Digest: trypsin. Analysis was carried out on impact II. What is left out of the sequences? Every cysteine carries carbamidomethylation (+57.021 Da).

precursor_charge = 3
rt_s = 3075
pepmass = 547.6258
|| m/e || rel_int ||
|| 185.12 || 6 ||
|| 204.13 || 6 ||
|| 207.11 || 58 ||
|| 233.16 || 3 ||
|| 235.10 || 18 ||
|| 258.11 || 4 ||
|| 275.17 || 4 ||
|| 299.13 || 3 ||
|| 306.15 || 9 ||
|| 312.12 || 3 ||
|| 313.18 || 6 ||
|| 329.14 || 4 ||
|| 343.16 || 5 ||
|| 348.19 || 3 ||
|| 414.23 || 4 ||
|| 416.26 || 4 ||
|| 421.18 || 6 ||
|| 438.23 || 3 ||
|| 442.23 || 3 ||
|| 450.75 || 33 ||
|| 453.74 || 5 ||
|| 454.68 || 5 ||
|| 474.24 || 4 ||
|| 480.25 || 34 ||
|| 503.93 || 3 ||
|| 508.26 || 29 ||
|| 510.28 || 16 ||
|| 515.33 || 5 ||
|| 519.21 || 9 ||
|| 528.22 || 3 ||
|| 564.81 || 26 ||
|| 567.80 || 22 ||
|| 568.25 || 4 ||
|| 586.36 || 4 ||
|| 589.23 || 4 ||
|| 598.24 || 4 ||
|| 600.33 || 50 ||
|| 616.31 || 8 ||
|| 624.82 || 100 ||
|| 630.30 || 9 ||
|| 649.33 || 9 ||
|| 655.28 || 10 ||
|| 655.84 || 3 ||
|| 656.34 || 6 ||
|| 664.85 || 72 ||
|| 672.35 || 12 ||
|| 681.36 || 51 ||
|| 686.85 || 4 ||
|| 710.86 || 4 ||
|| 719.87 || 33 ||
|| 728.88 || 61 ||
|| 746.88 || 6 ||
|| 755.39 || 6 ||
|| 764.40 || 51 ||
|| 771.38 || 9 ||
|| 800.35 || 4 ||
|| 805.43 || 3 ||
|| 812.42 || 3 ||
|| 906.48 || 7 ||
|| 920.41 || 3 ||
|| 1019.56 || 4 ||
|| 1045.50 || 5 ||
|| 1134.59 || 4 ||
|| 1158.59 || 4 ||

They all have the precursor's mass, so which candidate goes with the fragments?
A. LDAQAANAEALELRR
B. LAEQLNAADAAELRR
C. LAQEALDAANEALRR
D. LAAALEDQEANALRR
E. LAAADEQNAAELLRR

LAQEALDAANEALRR (C).

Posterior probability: 99%
Ions assigned:
y12²⁺ 664.85
y13²⁺ 728.88
y14²⁺ 764.40
y11²⁺ 600.33
y13-H2O²⁺ 719.87
y8²⁺ 450.75
y9²⁺ 508.26
y10²⁺ 564.81
y14-H2O²⁺ 755.39
b3 313.18
AQE internal 329.14
QE internal 258.11
y12-H2O²⁺ 655.84
b4 442.23